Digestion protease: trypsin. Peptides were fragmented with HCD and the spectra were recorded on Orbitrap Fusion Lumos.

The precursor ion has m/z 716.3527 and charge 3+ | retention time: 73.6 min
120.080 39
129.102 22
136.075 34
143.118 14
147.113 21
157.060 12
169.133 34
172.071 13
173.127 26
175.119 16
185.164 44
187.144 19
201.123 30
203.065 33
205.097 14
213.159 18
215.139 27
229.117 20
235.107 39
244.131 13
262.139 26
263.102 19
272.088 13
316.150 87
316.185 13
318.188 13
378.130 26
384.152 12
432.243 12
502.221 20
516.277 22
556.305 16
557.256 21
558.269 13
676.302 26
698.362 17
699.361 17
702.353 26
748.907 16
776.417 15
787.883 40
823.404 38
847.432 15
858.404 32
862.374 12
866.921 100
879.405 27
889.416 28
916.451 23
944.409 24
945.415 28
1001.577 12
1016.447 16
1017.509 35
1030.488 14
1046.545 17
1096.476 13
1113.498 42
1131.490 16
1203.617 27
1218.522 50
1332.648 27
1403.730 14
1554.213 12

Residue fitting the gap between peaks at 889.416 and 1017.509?
That is a gap of 128.093, so it matches lysine (K) (residue mass 128.095).

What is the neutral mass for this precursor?
The value is 2146.036 Da, the product of (m/z − 1.00728) and 3.

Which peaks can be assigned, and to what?
129.102 -> y1-H2O; 147.113 -> y1; 203.065 -> b2; 244.131 -> y2-H2O; 262.139 -> y2; 316.150 -> b3; 432.243 -> y4; 702.353 -> y13(2+); 787.883 -> y15(2+); 823.404 -> y16(2+); 858.404 -> b17(2+); 866.921 -> y17(2+); 889.416 -> y8; 916.451 -> y18(2+); 1017.509 -> y9; 1113.498 -> b12-NH3; 1203.617 -> y11; 1332.648 -> y12

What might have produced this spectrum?
- SDLVSAGNAESVKDDLNGLDK, confident, 99%